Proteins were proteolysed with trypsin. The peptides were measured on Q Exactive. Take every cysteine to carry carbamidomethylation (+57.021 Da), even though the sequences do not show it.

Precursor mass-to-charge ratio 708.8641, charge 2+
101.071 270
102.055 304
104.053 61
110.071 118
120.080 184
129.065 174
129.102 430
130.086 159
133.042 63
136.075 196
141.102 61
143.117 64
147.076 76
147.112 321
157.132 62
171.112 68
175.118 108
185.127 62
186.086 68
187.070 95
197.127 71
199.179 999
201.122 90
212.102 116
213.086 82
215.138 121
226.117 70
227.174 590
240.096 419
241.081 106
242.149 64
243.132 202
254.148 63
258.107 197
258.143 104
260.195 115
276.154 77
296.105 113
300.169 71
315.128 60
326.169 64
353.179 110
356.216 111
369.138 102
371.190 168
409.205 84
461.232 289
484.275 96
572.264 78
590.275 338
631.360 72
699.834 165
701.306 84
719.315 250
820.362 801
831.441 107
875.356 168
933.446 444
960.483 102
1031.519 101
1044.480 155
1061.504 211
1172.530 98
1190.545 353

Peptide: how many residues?
Residue count: 12.

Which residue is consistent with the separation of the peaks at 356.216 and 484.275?
For a gap of 128.059, the match is glutamine (Q), with residue mass 128.059.

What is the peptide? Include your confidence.
- LLEQLTEEGQEK | 99%

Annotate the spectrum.
147.11 -> y1, 276.15 -> y2, 461.23 -> y4, 590.28 -> y5, 719.32 -> y6, 820.36 -> y7, 933.45 -> y8, 1061.50 -> y9, 1190.55 -> y10, 227.17 -> b2, 356.22 -> b3, 484.28 -> b4, 129.10 -> y1-H2O, 130.09 -> y1-NH3, 258.14 -> y2-H2O, 572.26 -> y5-H2O, 701.31 -> y6-H2O, 1044.48 -> y9-NH3, 1172.53 -> y10-H2O, 199.18 -> a2, 186.09 -> int(GQ), 187.07 -> int(EG), 197.13 -> int(LT-H2O), 215.14 -> int(LT), 240.10 -> int(EQ-H2O), 242.15 -> int(QL), 243.13 -> int(LE), 258.11 -> int(EQ), 315.13 -> int(EGQ), 353.18 -> int(LEQ-H2O), 371.19 -> int(LEQ), 101.07 -> Imm-Q, 102.06 -> Imm-E